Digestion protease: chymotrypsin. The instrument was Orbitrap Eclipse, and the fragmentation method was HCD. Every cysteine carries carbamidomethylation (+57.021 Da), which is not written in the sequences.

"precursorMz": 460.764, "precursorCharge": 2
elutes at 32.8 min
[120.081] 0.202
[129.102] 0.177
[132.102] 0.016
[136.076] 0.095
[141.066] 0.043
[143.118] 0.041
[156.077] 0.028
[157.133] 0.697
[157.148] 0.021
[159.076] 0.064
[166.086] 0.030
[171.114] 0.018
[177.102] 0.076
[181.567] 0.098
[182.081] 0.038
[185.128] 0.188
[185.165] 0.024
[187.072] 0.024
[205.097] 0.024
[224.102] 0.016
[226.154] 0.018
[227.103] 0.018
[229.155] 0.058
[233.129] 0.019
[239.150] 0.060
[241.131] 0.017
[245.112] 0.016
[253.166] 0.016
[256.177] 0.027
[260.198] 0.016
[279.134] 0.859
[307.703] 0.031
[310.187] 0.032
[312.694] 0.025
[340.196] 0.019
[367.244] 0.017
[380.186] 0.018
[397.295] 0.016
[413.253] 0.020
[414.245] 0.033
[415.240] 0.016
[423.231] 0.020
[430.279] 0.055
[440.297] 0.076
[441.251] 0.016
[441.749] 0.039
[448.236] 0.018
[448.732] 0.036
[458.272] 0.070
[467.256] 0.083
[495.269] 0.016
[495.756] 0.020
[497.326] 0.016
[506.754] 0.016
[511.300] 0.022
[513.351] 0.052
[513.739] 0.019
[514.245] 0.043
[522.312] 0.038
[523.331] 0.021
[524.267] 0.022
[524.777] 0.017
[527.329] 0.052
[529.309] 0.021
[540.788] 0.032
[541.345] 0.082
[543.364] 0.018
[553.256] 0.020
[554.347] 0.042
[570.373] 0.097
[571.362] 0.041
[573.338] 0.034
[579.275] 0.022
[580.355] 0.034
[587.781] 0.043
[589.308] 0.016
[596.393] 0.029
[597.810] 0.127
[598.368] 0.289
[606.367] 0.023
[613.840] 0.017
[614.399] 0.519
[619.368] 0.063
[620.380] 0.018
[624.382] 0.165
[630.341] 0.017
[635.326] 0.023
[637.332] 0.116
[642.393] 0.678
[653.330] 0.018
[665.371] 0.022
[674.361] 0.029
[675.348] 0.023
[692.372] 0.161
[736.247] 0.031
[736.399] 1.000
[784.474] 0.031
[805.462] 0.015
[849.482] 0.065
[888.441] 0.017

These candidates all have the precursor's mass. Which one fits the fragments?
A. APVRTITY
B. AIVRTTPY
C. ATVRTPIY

Candidate B: AIVRTTPY. The number of matched b and y ions is 2 for A, 10 for B and 3 for C.

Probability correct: 99%
Peak annotations: y(6) (736.399) | y(2) (279.134) | a(2) (157.133) | b(6) (642.393) | a(6) (614.399) | b(2) (185.128) | b(6)-H2O (624.382) | y(5) (637.332) | immonium Y (136.076) | b(5) (541.345) | b(4) (440.297) | VRTT internal (458.272) | y(7) (849.482) | a(5) (513.351) | y(1) (182.081) | VR internal (256.177) | b(6)-H2O++ (312.694) | b(5)-H2O (523.331) | y(3) (380.186)